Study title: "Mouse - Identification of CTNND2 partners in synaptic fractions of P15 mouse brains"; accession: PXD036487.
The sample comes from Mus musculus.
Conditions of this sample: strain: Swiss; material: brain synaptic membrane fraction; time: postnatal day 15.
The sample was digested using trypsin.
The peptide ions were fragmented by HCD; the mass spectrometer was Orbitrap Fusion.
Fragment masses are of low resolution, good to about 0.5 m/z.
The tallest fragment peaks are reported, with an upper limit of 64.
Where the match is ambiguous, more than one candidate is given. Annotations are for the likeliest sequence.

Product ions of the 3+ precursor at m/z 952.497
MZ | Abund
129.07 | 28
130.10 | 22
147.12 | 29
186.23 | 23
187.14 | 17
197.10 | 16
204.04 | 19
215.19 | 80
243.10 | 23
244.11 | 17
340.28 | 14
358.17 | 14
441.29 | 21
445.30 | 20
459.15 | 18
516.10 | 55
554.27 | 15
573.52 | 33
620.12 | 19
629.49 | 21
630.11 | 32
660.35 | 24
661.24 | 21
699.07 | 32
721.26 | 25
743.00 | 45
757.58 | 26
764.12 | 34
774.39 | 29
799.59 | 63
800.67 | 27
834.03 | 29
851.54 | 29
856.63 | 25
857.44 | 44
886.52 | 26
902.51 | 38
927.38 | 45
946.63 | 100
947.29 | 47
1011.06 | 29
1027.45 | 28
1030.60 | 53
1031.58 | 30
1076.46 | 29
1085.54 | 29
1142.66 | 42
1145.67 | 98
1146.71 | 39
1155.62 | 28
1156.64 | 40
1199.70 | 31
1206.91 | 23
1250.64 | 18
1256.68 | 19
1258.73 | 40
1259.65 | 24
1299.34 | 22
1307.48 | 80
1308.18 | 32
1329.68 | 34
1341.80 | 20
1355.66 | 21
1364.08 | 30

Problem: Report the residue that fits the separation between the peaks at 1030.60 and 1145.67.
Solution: The match is aspartate (D): gap 115.07, residue mass 115.03.

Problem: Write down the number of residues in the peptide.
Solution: 27 residues in total.

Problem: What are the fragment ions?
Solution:
mz,ion
129.07,y1-18
147.12,y1
215.19,a2
243.10,b2
358.17,b3
441.29,b4-18
445.30,y4
459.15,b4
516.10,y10^2
554.27,b5-18
573.52,y5 or y11^2
630.11,y12^2
660.35,y6
764.12,b14^2
799.59,b15^2
886.52,y18^2
902.51,y8
946.63,prec-18^3
1030.60,y10
1031.58,y10 isotope
1085.54,y21^2
1142.66,y22^2
1145.67,y11
1146.71,y11 isotope
1155.62,b10
1258.73,y12
1259.65,y12 isotope
1307.48,y25^2
1329.68,y13
1341.80,b12
1355.66,b26^2
1364.08,y26^2

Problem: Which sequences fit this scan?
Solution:
1) EIDTLNERLAGEGQAIDGAELSKGQLK (prob. 0.99)

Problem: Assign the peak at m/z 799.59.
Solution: At m/z 799.59: b15^2, corresponding to the first 15 residues (EIDTLNERLAGEGQA), charge 2+.

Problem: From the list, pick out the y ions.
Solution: y1, y4, y6, y8, y10, y11, y12, y13, y18, y21, y22, y25 and y26.

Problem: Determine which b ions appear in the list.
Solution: b2, b3, b4, b10, b12, b14, b15 and b26.